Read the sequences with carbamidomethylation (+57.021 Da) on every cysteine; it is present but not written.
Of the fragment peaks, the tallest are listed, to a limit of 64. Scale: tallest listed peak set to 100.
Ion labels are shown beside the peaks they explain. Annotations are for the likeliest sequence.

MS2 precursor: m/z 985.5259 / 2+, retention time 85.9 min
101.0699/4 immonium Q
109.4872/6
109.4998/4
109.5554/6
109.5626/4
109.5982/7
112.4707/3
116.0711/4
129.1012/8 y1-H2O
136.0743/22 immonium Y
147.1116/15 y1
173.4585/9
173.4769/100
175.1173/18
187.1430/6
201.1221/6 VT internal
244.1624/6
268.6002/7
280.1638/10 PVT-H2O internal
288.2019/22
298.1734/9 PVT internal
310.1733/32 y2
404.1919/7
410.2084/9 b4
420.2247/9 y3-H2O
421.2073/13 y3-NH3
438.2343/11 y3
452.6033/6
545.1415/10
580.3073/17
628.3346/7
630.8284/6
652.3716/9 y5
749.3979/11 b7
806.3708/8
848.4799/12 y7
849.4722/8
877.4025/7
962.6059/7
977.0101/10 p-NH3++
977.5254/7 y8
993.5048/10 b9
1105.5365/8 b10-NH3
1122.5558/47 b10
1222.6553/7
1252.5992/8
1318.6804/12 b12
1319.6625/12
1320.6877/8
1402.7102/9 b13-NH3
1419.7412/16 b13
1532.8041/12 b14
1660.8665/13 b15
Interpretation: VN[-17.0265]GRPLEMIEPVTLQYK (fair, 70%); or something else (speculative, 30%)
Measured neutral mass: 1969.037 Da

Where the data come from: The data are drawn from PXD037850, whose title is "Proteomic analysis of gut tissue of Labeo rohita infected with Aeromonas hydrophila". The origin of the sample is Labeo rohita. Recorded for this sample: material: intestine tissue; treatment: vehicle (PBS injection); time: 48 hours post infection. The proteins underwent trypsin digestion. Instrument and fragmentation method: Orbitrap Fusion, HCD.